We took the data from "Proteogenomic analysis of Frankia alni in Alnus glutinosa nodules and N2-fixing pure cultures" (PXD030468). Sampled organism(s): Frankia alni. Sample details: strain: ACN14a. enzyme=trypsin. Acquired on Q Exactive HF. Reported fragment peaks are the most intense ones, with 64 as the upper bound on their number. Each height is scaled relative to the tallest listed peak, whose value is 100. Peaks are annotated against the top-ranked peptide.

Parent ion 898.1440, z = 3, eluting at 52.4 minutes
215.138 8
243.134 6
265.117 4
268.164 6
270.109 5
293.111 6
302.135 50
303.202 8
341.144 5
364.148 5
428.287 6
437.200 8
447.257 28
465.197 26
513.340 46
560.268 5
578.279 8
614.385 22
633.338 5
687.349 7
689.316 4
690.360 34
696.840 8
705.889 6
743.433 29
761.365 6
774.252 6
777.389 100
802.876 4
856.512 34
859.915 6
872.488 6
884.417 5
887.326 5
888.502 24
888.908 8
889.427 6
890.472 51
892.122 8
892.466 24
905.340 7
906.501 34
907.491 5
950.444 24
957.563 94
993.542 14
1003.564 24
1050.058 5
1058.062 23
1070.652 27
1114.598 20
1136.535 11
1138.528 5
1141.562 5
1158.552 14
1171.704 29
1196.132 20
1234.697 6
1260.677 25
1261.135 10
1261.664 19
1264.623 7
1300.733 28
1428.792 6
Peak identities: 303.202 (y3), 513.340 (y5), 614.385 (y6), 743.433 (y7), 856.512 (y8), 957.563 (y9), 1070.652 (y10), 1171.704 (y11), 1300.733 (y12), 1428.792 (y13), 993.542 (y17²⁺), 1058.062 (y18²⁺), 1114.598 (y19²⁺), 1196.132 (y20²⁺), 1260.677 (y21²⁺), 302.135 (b3), 465.197 (b4), 578.279 (b5), 950.444 (b8), 1136.535 (b9), 1264.623 (b10), 696.840 (b11²⁺), 761.365 (b12²⁺), 705.889 (y13-H2O²⁺), 560.268 (b5-H2O), 689.316 (b6-H2O), 802.876 (b13-H2O²⁺), 859.915 (b14-NH3²⁺), 437.200 (a4), 892.122 (prec-H2O³⁺), 892.466 (prec-NH3³⁺), 215.138 (internal-TI), 243.134 (internal-IE), 265.117 (internal-EY-CO), 268.164 (internal-PLG), 293.111 (internal-EY), 364.148 (internal-AEY)
Interpretation: TAEYIEKDWKQETITLETPLGVK 99%
Share of listed intensity explained: 60%
Cleavages seen: 17 of 22
Source protein: Nitrogenase molybdenum-iron protein beta chain (nifK, Q0RAV6)
Species: Frankia alni
Measured neutral mass: 2691.410 Da